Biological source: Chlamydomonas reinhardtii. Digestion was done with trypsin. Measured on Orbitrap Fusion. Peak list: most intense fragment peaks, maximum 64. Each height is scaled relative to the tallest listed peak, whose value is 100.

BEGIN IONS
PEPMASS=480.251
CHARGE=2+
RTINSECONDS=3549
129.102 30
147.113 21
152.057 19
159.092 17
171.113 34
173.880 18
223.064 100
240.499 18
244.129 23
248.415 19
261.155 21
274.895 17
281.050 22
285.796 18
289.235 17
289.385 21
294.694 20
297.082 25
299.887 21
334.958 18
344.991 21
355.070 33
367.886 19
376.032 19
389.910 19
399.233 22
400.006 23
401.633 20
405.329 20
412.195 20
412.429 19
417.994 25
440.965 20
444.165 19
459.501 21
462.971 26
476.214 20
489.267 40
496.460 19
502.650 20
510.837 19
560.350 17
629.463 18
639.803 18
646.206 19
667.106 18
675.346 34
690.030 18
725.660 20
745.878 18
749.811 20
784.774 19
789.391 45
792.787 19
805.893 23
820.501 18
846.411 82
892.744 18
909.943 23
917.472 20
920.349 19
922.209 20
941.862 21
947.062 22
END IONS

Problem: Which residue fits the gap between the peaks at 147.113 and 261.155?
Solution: Gap: 114.042 | Match: asparagine (N) | Residue mass: 114.043

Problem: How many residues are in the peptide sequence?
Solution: Its length is 8 residues.

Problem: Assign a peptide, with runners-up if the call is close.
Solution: LGNWDINK, 0.99

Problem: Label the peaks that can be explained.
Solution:
y1-H2O	129.102
y1	147.113
imm(W)	159.092
b2	171.113
y2-NH3	244.129
y2	261.155
y4	489.267
y5	675.346
y6	789.391
y7	846.411

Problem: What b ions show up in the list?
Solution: b2.

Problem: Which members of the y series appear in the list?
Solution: y1, y2, y4, y5, y6 and y7.

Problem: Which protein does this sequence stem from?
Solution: CBM20 domain-containing protein (CHLRE_09g415600v5, A0A2K3DFZ3), residues 142 to 149.

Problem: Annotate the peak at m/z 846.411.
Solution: Identity of m/z 846.411: y7 - the last 7 residues (GNWDINK), charge 1+.